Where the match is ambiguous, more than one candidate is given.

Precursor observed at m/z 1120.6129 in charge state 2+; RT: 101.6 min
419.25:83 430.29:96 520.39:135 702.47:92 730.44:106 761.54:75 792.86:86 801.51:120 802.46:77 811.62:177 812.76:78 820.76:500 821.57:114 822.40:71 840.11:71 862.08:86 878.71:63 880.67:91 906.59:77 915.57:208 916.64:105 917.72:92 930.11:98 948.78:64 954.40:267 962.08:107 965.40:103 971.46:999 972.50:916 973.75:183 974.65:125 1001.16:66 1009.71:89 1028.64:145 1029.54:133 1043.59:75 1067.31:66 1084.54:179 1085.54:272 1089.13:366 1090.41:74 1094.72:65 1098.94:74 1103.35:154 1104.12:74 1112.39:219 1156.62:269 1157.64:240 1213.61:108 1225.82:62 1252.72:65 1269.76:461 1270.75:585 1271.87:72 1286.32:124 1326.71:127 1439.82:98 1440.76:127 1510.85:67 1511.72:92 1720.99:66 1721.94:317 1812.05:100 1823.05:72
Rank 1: (+304.21)-NTPLANLQIPNC(+57.02)GLPSAR
Conf.: 99%
Mods: a TMTpro tag on the N-terminus and carbamidomethylation on C12
Calculated mass: 2239.2068 Da
Mass error: +2.0 ppm
Share of listed intensity explained: 37%
Residues the ladder does not order: P3-L4, P10-L14, P15-R18
Ion assignments: y9+ (971.46), b9+ (1269.76), b8+ (1156.62), y9-NH3+ (954.40), b8+ 13C (1157.64), b6+ (915.57), y10+ (1084.54), b7+ (1028.64), b2+ (520.39), b5+ (801.51), b4+ (730.44), b6+ 13C (916.64), y13+ (1439.82), y4+ (430.29), a4+ (702.47), b1+ (419.25), b5+ 13C (802.46), y14+ (1510.85), y16+ (1720.99), b9-NH3+ (1252.72)

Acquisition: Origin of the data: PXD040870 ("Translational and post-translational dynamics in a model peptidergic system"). The analysed material came from Rattus norvegicus. Recorded for this sample: strain: Sprague Dawley; material: supraoptic nucleus (neuronal cell bodies); group: treatments mixed within TMT plex: control and 48 h water deprivation; fraction: 12. The protease here was trypsin. Measured on Orbitrap Fusion Lumos (CID). Fragments were measured at unit resolution, so match them within 0.5 m/z.